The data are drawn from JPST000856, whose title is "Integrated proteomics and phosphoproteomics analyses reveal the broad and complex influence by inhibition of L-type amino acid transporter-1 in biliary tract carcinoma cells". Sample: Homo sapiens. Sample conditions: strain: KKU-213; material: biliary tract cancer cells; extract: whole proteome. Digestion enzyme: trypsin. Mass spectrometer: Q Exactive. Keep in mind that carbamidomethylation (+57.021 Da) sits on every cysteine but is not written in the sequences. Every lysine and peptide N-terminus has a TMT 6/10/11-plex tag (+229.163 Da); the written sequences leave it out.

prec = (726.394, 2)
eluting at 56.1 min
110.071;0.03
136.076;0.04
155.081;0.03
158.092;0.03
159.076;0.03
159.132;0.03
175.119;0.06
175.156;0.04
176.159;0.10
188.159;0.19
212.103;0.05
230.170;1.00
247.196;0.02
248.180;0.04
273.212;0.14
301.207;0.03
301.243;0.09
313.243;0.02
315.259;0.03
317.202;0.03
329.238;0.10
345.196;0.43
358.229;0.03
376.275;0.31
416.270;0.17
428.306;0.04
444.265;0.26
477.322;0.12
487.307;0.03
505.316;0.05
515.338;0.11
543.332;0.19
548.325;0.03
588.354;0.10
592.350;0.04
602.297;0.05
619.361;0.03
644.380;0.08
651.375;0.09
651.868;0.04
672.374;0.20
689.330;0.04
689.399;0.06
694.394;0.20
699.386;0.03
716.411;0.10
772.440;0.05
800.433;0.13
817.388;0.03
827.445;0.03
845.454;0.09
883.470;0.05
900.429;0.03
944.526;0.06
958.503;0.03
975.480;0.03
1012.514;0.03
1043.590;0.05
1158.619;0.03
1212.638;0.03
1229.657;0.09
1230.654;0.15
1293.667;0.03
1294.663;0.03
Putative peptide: DVVEQM[Oxidation]EK - 0.99
PTMs: oxidation on M6 | Molecular formula: C56[13C]8H108N12[15N]2O21S | Intensity explained: 61% | Cleavages seen: 7 of 7 | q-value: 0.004 | Source protein: Kinectin (KTN1, Q86UP2) | Residues: 728-735 | Protein's organism: Homo sapiens | Residues whose order the peaks leave open: none
Assignments: 230.170 is whole tag, 345.196 is b1, 376.275 is y1, 444.265 is b2, 672.374 is b4, 694.394 is prec-64(2+), 543.332 is b3, 416.270 is a2, 800.433 is b5, 515.338 is a3, 588.354 is y3-64, 845.454 is y5-64, 644.380 is a4, 944.526 is y6-64, 772.440 is a5, 505.316 is y2, 883.470 is b6-64, 1043.590 is y7-64, 317.202 is a1, 1012.514 is b7-64, 487.307 is y2-18
Likely interfering peptide: AEGDSAGTAGTPGGTPAGDK, 3+, precursor 725.70. Ions: 548.325 is y3, 602.297 is b4, 619.361 is y4, 689.330 is b5, 716.411 is y5, 817.388 is b7